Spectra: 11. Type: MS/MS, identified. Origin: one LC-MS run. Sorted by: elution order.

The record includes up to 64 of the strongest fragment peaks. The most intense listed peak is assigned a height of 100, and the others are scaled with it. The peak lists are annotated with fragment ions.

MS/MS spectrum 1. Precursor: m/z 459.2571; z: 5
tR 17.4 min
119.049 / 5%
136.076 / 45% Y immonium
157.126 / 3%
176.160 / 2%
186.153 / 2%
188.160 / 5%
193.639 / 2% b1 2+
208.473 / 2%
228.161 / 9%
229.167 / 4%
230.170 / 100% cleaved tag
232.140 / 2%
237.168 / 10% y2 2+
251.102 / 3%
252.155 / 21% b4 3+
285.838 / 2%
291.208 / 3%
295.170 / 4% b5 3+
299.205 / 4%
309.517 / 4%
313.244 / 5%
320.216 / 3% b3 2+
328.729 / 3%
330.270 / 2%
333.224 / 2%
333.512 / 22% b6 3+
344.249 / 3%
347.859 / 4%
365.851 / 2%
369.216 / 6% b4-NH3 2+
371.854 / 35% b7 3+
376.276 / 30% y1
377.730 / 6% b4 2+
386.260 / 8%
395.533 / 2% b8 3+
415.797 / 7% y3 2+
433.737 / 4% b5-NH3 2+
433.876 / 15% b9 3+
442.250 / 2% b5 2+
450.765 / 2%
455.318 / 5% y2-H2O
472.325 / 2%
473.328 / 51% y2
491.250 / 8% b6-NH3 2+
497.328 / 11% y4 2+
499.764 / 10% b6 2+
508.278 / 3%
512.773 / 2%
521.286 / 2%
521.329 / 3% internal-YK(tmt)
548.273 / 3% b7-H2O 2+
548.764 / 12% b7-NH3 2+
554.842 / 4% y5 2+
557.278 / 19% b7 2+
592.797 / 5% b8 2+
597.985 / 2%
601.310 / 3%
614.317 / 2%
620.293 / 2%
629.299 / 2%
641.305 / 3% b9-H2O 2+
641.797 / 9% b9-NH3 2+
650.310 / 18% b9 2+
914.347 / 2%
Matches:
  (tmt)-RPRDEDDADYK(tmt)PK(tmt) | confident, 99%
Elemental formula: C91[13C]12H165N24[15N]3O31 | Share of listed intensity explained: 82% | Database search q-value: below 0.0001

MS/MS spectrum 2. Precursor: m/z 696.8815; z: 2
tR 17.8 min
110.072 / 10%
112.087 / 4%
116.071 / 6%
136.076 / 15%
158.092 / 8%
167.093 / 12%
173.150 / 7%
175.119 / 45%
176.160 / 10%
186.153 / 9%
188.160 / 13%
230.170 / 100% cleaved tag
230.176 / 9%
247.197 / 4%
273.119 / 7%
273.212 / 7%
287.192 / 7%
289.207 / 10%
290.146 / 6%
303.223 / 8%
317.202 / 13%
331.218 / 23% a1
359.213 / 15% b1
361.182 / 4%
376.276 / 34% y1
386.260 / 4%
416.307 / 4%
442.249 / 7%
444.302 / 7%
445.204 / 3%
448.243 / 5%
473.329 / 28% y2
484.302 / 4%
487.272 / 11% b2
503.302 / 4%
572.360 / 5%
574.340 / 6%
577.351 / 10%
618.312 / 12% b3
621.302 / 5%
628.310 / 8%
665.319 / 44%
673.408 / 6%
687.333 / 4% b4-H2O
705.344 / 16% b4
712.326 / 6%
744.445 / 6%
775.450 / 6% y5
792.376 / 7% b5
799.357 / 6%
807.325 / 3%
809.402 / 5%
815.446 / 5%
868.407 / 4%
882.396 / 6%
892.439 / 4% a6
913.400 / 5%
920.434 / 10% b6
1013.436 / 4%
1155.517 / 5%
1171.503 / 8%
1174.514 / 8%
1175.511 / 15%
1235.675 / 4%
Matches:
  (tmt)-EQMSSQPK(tmt) | confident, 99%
Elemental formula: C53[13C]8H103N13[15N]2O19S | Share of listed intensity explained: 39% | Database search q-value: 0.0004

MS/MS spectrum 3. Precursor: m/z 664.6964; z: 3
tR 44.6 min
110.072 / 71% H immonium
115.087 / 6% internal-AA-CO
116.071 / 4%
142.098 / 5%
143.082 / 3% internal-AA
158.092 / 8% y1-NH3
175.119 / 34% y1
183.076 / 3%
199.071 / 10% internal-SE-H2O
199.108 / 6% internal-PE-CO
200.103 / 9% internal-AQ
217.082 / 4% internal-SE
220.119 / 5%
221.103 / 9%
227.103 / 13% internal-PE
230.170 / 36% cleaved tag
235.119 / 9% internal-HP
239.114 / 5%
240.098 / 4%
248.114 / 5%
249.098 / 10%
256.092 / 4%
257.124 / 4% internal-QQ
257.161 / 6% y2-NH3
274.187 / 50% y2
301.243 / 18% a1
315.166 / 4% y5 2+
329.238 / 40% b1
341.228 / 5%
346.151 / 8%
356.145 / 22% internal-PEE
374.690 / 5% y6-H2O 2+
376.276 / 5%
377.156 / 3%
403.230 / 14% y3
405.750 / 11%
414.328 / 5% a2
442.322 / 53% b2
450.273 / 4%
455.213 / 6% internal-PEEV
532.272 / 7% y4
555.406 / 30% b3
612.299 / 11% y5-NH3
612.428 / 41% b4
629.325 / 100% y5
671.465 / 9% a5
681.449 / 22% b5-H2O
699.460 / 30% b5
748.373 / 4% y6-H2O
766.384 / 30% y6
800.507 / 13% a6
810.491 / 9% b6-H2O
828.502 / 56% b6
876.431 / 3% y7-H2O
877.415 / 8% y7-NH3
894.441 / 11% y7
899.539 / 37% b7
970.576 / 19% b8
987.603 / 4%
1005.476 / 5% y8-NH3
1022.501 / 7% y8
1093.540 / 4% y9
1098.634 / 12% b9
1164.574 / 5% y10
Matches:
  (tmt)-VILGSEAAQQHPEEVR | confident, 99%
Elemental formula: C83[13C]4H143N24[15N]O28 | Share of listed intensity explained: 91% | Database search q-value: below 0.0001

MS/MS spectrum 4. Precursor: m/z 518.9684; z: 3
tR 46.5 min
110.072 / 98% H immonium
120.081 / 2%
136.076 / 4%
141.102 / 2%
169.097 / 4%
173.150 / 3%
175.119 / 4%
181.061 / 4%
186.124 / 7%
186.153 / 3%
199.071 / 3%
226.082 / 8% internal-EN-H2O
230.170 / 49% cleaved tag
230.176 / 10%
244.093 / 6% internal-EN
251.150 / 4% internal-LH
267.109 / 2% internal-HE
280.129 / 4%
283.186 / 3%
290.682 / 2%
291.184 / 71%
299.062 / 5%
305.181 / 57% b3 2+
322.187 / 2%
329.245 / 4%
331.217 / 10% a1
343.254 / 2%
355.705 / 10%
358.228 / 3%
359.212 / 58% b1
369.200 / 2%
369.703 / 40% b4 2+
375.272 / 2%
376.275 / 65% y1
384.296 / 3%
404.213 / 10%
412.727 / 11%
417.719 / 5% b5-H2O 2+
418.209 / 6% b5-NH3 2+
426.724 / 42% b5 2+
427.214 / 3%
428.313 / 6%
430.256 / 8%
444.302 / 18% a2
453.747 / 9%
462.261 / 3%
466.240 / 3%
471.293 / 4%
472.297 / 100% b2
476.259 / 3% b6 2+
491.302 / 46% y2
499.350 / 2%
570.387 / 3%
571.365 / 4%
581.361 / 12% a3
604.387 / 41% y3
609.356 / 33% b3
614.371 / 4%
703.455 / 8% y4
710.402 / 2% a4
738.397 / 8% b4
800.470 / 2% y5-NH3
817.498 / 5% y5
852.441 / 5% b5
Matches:
  (tmt)-ELHENVLDK(tmt) | confident, 99%
Elemental formula: C63[13C]8H117N15[15N]2O21 | Share of listed intensity explained: 76% | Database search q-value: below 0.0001

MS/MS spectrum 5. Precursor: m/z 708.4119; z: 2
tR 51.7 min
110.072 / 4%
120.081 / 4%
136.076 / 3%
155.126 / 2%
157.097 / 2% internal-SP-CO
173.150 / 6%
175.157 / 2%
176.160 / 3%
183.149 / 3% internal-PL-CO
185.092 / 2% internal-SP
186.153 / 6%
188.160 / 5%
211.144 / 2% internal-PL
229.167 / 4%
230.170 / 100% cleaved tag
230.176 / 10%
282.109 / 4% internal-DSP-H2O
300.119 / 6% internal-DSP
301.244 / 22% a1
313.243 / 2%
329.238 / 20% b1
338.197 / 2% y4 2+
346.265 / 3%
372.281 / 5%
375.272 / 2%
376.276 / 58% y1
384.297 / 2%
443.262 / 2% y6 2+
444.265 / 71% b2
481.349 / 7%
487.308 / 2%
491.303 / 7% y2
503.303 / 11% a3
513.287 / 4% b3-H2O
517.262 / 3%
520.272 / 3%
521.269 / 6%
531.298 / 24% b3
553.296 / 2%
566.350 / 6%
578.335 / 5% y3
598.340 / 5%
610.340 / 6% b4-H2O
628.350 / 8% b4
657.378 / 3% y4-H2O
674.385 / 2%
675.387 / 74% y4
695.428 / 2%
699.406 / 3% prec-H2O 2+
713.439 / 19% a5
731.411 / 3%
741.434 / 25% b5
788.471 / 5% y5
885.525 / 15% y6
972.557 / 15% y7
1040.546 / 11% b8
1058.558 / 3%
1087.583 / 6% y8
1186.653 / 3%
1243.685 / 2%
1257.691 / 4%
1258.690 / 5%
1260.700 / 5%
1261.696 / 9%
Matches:
  (tmt)-VDSPLPSDK(tmt) | confident, 99%
Elemental formula: C57[13C]8H108N12[15N]2O20 | Share of listed intensity explained: 80% | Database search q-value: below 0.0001

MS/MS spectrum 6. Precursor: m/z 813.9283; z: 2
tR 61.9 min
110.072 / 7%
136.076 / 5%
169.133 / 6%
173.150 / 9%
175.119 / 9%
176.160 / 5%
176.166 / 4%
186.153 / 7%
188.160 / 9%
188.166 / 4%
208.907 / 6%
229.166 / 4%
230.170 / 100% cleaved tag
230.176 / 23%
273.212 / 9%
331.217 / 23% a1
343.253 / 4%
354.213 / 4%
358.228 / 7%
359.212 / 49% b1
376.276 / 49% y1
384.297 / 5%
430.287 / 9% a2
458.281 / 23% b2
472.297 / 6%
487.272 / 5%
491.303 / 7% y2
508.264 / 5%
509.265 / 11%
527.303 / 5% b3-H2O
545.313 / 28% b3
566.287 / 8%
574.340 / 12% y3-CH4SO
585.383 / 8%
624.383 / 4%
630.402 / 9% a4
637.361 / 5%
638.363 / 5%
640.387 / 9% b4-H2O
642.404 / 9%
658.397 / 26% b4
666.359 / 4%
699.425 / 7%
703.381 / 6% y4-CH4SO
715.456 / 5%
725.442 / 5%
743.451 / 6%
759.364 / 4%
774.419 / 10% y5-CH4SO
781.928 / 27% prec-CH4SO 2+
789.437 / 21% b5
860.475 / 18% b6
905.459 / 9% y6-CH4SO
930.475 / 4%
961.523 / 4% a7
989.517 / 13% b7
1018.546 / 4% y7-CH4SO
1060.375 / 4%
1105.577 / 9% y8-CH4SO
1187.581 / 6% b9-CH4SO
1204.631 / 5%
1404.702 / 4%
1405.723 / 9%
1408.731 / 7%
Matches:
  (tmt)-EVSLMAEM(ox)DK(tmt) | confident, 99%
Elemental formula: C63[13C]8H121N13[15N]2O23S2 | Share of listed intensity explained: 65% | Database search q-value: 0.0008

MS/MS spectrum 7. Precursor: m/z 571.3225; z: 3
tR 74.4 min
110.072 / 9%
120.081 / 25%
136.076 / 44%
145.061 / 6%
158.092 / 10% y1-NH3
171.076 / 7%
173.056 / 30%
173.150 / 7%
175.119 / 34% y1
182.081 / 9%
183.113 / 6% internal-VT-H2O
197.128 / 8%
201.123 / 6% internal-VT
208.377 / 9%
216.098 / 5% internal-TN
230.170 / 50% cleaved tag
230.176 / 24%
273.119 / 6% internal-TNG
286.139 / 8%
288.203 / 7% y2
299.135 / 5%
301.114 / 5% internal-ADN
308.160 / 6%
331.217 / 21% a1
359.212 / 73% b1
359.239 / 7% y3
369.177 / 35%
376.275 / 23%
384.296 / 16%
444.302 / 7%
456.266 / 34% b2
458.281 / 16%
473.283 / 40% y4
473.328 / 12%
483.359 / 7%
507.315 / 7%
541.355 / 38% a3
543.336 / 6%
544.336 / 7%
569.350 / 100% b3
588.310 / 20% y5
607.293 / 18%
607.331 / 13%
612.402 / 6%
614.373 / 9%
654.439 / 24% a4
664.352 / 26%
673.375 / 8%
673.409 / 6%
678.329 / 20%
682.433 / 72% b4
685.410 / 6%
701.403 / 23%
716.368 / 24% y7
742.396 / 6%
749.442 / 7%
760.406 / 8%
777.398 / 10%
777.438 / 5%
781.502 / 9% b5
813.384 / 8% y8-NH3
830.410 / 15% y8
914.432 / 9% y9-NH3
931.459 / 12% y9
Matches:
  (tmt)-EPLLVTNGADNALR | confident, 99%
Elemental formula: C71[13C]4H127N20[15N]O24 | Share of listed intensity explained: 56% | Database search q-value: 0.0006

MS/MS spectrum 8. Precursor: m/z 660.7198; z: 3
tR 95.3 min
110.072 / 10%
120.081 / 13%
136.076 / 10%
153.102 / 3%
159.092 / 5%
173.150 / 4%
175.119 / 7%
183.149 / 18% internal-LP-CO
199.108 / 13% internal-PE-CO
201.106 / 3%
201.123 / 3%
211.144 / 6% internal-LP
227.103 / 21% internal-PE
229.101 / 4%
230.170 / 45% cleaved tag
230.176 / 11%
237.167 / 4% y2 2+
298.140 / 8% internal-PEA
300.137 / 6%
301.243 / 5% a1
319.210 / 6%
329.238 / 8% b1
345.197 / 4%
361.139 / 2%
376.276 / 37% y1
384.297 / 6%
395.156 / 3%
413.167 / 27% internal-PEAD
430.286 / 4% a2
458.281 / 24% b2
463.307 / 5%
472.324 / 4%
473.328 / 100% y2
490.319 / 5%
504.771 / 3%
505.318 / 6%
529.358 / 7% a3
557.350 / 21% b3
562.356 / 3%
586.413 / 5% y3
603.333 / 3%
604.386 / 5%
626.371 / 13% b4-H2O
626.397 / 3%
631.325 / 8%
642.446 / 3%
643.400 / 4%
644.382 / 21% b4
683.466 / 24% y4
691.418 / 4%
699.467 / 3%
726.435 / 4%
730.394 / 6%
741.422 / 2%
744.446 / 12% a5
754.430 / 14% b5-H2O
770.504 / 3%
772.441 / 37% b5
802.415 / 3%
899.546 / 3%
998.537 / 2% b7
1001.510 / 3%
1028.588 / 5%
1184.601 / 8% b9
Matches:
  (tmt)-VEVSQPEADLPLPK(tmt) | confident, 99%
Elemental formula: C84[13C]8H152N18[15N]2O27 | Share of listed intensity explained: 72% | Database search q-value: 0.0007

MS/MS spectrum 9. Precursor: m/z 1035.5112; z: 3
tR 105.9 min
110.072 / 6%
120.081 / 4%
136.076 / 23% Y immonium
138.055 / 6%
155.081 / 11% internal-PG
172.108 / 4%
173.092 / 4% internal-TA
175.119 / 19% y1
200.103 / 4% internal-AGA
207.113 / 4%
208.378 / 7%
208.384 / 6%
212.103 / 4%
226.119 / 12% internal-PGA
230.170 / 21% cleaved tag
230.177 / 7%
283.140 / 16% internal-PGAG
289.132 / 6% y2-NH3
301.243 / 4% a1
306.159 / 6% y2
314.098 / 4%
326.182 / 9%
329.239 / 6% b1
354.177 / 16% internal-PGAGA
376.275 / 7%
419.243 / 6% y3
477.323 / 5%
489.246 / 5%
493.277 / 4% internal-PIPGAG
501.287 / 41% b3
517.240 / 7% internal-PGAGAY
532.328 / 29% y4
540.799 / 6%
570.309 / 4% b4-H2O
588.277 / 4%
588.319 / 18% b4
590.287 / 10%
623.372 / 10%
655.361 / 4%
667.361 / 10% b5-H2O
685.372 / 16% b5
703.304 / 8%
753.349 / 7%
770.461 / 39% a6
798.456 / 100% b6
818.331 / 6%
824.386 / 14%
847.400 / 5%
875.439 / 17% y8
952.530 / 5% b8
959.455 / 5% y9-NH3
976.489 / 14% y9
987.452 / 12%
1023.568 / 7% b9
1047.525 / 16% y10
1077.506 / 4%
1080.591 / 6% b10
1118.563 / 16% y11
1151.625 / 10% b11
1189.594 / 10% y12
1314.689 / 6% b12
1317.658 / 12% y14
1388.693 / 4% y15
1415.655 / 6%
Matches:
  (tmt)-VGDSPIPGAGAYADDTAGAAAATGNGDILMR | confident, 99%
Elemental formula: C128[13C]4H211N36[15N]O47S | Share of listed intensity explained: 76% | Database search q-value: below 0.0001

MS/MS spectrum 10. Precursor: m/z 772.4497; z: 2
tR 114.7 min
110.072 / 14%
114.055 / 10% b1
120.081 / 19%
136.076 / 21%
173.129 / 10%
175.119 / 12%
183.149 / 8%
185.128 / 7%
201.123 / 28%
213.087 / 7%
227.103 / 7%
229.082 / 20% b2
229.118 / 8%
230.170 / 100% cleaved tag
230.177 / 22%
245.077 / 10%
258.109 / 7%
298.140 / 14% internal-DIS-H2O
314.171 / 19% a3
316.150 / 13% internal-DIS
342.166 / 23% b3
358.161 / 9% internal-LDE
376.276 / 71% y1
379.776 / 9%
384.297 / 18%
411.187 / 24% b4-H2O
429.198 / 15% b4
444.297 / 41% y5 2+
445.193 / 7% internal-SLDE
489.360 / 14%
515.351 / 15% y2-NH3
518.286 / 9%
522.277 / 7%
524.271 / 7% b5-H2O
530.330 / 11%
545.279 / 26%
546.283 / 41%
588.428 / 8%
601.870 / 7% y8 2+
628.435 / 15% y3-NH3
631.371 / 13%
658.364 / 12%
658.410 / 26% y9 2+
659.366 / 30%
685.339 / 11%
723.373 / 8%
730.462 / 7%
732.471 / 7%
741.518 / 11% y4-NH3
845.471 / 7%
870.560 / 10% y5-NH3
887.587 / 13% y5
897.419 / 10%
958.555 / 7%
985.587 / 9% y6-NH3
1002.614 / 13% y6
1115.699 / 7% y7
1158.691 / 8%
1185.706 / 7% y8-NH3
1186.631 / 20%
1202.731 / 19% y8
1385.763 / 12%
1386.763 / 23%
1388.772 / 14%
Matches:
  (ac)-ADISLDELIRK(tmt) | confident, 98%
Elemental formula: C65[13C]4H119N16[15N]O22 | Share of listed intensity explained: 51% | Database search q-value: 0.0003

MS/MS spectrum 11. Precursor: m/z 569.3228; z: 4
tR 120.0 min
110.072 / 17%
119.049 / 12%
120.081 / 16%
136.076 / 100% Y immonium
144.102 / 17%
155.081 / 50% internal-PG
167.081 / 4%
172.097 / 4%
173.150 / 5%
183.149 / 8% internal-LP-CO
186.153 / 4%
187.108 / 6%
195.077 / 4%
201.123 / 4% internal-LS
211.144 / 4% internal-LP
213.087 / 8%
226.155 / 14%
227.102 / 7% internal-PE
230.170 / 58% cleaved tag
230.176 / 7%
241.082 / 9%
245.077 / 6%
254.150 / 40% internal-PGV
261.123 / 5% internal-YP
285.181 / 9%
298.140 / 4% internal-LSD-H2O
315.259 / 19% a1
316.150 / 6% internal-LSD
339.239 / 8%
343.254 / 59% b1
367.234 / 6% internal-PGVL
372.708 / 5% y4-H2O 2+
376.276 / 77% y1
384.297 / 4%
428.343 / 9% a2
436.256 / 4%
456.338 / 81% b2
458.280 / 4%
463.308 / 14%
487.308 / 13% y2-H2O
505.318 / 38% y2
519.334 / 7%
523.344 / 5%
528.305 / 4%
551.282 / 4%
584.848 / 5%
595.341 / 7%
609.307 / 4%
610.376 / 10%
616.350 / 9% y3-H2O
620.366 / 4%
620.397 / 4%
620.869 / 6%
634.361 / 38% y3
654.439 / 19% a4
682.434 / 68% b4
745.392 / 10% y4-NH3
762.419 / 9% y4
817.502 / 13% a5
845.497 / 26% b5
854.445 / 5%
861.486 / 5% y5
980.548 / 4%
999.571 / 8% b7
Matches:
  (tmt)-LLPEYPGVLSDVQEEK(tmt) | confident, 99%
Elemental formula: C98[13C]8H170N20[15N]2O32 | Share of listed intensity explained: 76% | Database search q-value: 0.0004

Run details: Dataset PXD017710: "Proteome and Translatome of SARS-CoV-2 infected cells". Source species: Homo sapiens. Human cells were infected with SARS-CoV-2 and their proteome and translatome were profiled at 2, 6, 10 and 24 hours after infection. Samples were multiplexed with TMT labelling, with a bridge channel of control sample, and the pooled multiplex was fractionated by high-pH reversed-phase chromatography. Conditions of this sample: run type: fraction series; material: cells; fraction: 3. Protein digestion was performed with trypsin. Peptides were fragmented with HCD and the spectra were recorded on Q Exactive HF.